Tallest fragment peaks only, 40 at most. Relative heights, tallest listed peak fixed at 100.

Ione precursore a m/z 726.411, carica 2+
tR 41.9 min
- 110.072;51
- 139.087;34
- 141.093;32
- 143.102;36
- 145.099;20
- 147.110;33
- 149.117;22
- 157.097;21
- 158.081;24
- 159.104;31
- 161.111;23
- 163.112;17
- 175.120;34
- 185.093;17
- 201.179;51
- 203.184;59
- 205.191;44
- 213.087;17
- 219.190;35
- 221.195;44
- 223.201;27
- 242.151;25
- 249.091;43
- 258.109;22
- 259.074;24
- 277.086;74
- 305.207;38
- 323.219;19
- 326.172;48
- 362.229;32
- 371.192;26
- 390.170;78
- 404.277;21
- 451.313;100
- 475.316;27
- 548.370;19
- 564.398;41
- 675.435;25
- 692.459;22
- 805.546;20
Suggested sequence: M(ox)EIQEIQLK(itraq8)
P(correct): 0.75
Could also be: M(ox)ELQEIQLK(itraq8) [0.20]
These differ only by I and L, which have the same mass.
Assignments for the leading candidate: 213.087 [b(2)-CH4SO], 249.091 [a(2)], 259.074 [b(2)-H2O], 277.086 [b(2)], 326.172 [b(3)-CH4SO], 371.192 [EIQ internal], 390.170 [b(3)], 451.313 [y(1)], 564.398 [y(2)], 675.435 [y(3)-NH3], 692.459 [y(3)], 805.546 [y(4)]

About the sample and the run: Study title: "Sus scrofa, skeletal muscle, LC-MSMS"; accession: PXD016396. Sample: Sus scrofa domesticus. Muscle lysed in SDS/urea buffer with PMSF, reduced with TCEP, alkylated with iodoacetamide, trypsin digested, iTRAQ 8-plex labelled, pooled and fractionated; nano-LC-MS/MS on an Orbitrap instrument. Protease: trypsin. Peptides were fragmented with HCD and the spectra were recorded on Orbitrap Fusion.